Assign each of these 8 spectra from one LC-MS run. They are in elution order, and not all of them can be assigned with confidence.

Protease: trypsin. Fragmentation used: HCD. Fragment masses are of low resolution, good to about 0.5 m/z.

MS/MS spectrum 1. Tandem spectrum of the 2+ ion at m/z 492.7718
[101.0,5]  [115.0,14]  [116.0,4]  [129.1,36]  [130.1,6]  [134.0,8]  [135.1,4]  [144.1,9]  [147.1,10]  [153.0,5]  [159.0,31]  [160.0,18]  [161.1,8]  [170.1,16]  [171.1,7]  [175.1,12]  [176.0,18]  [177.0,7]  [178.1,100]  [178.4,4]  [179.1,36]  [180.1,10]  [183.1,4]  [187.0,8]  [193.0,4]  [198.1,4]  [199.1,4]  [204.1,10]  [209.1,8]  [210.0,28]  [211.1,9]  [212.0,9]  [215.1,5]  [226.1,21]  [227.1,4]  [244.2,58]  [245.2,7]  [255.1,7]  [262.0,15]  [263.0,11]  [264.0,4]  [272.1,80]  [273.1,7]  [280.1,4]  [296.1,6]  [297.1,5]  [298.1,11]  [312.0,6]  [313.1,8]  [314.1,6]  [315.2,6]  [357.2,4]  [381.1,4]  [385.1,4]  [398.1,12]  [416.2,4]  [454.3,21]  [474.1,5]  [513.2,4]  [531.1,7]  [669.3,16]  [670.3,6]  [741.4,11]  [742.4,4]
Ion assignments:
147.1,y1
357.2,y3
454.3,y4
416.2,b4
129.1,y1-18
226.1,b2-18
298.1,b3-17
398.1,b4-18
513.2,b5-18
244.2,y2 or b2
741.4,y7 or b7
Assignment: DKATDPLPK [firm]
Modified residues: none
Precursor error: +0.3 ppm
Backbone bonds with an ion: 4 of 8
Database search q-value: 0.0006

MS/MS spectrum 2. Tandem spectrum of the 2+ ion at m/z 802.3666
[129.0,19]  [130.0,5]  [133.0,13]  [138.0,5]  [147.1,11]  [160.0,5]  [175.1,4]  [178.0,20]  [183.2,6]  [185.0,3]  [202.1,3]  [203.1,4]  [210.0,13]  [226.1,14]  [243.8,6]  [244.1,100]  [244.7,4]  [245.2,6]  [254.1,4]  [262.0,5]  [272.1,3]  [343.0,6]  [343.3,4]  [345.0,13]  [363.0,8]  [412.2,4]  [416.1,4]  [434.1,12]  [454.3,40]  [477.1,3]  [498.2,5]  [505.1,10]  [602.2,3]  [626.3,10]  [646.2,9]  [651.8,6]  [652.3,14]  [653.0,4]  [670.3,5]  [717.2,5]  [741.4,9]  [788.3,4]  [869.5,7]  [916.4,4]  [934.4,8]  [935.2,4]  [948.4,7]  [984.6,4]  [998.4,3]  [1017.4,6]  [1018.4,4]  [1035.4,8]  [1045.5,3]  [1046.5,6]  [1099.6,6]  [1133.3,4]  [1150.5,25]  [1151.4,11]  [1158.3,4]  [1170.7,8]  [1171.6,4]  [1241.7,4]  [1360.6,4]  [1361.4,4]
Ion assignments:
147.1,y1
244.1,y2
454.3,y4
670.3,y6
741.4,y7
869.5,y8
984.6,y9
1099.6,y10
1170.7,y11
1241.7,y12
203.1,b2
363.0,b3
434.1,b4
505.1,b5
934.4,b9
1035.4,b10
1150.5,b11
1360.6,b13
129.0,y1-18
226.1,y2-18
652.3,y6-18
185.0,b2-18
345.0,b3-18
416.1,b4-18
602.2,b6-18
717.2,b7-18
916.4,b9-18
1017.4,b10-18
1133.3,b11-17
175.1,a2
477.1,a5
935.2,b9 isotope
1151.4,b11 isotope
1171.6,y11 isotope
Assignment: N[+0.9840]SC[+57.0215]AADDKATDPLPK [firm]
Modified residues: deamidation on N1 and carbamidomethylation on C3
Precursor error: -0.6 ppm
Backbone bonds with an ion: 12 of 14
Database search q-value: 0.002

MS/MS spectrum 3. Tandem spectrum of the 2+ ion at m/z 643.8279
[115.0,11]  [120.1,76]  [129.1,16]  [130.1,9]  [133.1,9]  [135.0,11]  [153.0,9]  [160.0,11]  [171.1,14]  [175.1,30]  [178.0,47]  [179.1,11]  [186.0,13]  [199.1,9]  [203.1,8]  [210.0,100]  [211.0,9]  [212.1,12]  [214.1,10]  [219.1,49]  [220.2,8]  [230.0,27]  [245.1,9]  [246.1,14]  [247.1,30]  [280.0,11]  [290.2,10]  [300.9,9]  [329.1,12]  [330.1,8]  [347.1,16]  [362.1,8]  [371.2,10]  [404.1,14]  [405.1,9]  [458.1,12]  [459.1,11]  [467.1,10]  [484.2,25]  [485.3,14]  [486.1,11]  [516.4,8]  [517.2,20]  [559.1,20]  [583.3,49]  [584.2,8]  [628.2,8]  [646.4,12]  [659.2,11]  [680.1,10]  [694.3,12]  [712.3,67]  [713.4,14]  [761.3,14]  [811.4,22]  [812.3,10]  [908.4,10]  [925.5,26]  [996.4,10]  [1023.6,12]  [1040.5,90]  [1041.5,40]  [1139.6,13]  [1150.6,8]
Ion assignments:
175.1,y1
246.1,y2
347.1,y3
484.2,y4
583.3,y5
712.3,y6
811.4,y7
925.5,y8
1040.5,y9
1139.6,y10
247.1,b2
362.1,b3
329.1,y3-18
694.3,y6-18
908.4,y8-17
458.1,b4-18
219.1,a2
1023.6,b9-18 or y9-17
584.2,y5 isotope
713.4,y6 isotope
812.3,y7 isotope
Assignment: FVDNVEVHTAR [firm]
Modified residues: none
Precursor error: -0.2 ppm
Backbone bonds with an ion: 10 of 10
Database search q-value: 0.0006

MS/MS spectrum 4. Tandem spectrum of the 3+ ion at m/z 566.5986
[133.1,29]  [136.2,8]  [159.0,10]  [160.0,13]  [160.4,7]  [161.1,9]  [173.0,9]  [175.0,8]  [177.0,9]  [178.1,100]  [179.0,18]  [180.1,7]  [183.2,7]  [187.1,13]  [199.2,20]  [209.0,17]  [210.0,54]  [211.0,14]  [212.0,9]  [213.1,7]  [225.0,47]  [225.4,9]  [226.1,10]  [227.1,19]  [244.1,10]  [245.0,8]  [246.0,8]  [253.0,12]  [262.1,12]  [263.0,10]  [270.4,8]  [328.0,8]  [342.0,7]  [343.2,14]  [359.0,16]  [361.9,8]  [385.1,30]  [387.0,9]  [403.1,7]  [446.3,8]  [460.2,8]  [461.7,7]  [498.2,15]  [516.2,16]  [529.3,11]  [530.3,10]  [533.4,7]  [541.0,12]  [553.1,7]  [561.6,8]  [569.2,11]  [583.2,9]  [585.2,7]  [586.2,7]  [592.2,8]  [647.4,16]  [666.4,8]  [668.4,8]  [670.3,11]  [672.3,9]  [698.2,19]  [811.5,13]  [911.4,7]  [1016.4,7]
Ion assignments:
133.1,y1
262.1,y2
359.0,y3
529.3,y5
387.0,y7^2+
225.0,b2
385.1,b3
498.2,b4
569.2,b5
698.2,b6
585.2,b10^2+
342.0,y3-17
670.3,b12^2+ or a6
Assignment: SHC[+57.0215]IAEIDKDAVPEN [firm]
Modified residues: carbamidomethylation on C3
Precursor error: +0.8 ppm
Backbone bonds with an ion: 10 of 14
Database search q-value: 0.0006

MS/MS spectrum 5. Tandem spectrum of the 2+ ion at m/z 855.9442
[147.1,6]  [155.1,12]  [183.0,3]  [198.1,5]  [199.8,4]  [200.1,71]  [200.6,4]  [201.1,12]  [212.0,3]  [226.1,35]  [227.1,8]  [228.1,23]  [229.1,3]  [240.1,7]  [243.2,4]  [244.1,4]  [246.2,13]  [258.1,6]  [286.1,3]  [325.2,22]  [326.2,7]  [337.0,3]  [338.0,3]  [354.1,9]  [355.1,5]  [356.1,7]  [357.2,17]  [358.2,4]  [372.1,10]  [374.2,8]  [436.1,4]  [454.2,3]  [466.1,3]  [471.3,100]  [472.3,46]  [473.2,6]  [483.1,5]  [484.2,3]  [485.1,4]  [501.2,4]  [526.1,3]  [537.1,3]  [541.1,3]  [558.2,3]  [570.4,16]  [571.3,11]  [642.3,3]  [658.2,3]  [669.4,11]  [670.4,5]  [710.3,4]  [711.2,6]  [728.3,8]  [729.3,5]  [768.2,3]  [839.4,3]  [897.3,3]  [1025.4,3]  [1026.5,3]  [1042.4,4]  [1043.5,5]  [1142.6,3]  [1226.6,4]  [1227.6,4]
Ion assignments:
147.1,y1
246.2,y2
374.2,y3
471.3,y4
570.4,y5
669.4,y6
1226.6,y10
228.1,b2
357.2,b3
485.1,b4
728.3,b6
1042.4,b8
356.1,y3-18
454.2,y4-17
710.3,b6-18
711.2,b6-17
839.4,b7-17
1025.4,b8-17
200.1,a2
358.2,b3 isotope
670.4,y6 isotope
729.3,b6 isotope
Assignment: [+57.0215]-GIEQNEQWVVPQVK [fair]

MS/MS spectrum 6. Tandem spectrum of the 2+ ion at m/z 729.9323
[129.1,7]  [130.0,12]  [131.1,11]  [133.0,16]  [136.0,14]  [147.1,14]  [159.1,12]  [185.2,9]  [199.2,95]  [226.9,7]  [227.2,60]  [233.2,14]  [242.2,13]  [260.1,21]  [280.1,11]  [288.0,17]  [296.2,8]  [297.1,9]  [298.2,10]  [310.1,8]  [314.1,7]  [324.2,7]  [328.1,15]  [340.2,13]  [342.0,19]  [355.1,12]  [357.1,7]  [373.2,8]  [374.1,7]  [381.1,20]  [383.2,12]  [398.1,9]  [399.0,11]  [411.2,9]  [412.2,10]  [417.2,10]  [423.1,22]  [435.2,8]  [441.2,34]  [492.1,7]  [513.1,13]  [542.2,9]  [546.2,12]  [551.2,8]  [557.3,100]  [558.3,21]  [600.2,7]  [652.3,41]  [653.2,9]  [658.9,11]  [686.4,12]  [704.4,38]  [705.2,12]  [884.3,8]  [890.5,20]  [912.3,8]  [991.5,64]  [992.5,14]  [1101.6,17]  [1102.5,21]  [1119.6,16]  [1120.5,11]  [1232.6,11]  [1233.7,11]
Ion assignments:
147.1,y1
260.1,y2
373.2,y3
557.3,y5
704.4,y6
890.5,y7
991.5,y8
1119.6,y9
1232.6,y10
227.2,b2
340.2,b3
129.1,y1-18
130.0,y1-17
242.2,y2-18
1101.6,y9-18
884.3,b7-18
199.2,a2
558.3,y5 isotope
992.5,y8 isotope
1120.5,y9 isotope
1233.7,y10 isotope
Assignment: LLLQTE[+57.0215]FPSLLK [fair]

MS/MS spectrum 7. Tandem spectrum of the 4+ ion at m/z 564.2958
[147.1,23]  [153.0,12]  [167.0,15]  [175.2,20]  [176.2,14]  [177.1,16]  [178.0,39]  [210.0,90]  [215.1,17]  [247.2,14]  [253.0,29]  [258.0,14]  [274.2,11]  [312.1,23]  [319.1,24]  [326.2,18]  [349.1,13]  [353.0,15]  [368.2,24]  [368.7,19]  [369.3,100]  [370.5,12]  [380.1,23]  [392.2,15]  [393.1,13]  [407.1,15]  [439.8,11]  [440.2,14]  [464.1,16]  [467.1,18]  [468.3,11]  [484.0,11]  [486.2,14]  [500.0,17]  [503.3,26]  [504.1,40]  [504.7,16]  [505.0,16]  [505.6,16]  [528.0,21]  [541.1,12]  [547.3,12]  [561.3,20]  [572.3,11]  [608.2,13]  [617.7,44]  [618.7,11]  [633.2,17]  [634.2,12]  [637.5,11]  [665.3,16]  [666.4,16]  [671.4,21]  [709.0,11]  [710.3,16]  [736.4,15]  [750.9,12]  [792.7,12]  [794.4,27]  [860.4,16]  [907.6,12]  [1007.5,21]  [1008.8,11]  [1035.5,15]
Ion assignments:
175.2,y1
666.4,y5
860.4,y6
1007.5,y7
504.1,y7^2+
617.7,y9^2+
608.2,b5
369.3,b6^2+
794.4,b7
907.6,b8
Assignment: LEDHLEGIINIFH[+57.0215]QYSIR [fair]

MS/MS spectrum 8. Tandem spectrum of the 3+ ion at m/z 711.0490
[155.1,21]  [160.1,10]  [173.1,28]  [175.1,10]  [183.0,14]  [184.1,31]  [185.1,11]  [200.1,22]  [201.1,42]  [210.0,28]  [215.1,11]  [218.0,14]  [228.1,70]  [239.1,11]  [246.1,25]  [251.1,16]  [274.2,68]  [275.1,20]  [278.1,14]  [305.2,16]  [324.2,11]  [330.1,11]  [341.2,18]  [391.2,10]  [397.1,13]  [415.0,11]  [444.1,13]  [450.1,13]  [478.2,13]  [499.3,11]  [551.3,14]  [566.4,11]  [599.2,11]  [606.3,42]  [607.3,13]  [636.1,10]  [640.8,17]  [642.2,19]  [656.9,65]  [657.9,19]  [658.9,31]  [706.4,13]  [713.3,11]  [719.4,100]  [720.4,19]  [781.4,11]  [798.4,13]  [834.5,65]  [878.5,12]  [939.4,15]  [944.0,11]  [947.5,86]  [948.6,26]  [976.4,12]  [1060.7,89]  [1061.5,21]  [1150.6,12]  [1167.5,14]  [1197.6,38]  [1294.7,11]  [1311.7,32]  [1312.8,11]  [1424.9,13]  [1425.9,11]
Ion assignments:
175.1,y1
450.1,y4
606.3,y6
719.4,y7
834.5,y8
947.5,y9
1060.7,y10
1197.6,y11
599.2,y11^2+
1311.7,y12
656.9,y12^2+
1424.9,y13
713.3,y13^2+
944.0,y17^2+
246.1,b2
228.1,b2-18
341.2,b3-18
1167.5,b10-17
218.0,a2
640.8,b11-17^2+ or b11-18^2+
607.3,y6 isotope
720.4,y7 isotope
948.6,y9 isotope
1061.5,y10 isotope
1312.8,y12 isotope
1425.9,y13 isotope
Assignment: [+57.0215]-STIANYLNHLIDIGVAGFR [fair]